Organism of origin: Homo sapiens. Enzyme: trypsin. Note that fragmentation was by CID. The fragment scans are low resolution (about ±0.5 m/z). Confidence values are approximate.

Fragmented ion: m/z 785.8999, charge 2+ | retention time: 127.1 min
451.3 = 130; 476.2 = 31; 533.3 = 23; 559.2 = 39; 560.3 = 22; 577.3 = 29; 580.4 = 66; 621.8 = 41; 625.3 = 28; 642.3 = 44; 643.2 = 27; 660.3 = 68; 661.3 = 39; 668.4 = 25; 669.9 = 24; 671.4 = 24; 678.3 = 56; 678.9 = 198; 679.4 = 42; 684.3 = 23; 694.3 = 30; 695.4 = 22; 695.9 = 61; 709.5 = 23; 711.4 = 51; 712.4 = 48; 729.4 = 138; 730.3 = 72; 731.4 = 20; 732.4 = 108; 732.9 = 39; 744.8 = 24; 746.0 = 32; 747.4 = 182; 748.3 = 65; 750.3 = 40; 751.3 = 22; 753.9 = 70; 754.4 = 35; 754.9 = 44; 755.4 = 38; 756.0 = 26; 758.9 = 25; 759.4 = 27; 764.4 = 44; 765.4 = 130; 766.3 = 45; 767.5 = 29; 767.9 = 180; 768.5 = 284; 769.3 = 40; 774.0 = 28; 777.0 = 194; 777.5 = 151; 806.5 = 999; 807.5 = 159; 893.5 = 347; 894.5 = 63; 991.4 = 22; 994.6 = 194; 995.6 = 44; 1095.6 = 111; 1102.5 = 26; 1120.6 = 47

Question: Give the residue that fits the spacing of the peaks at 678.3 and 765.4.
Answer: The spacing of 87.1 matches serine (S), whose residue mass is 87.0.

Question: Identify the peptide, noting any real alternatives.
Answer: TLNM[Oxidation]TTSPEEK[TMTpro] - 99%

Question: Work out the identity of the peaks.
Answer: y_1 451.3, b_4 476.2, b_5-H2O 559.2, b_5 577.3, y_2 580.4, b_6-H2O 660.3, b_6 678.3, y_9^2 678.9, y_3 709.5, b_7-H2O 747.4, b_7 765.4, b_7 M+1 766.3, p-H2O^2 777.0, y_4 806.5, y_4 M+1 807.5, y_5 893.5, y_5 M+1 894.5, b_9 991.4, y_6 994.6, y_6 M+1 995.6, y_7 1095.6, b_10-H2O 1102.5, b_10 1120.6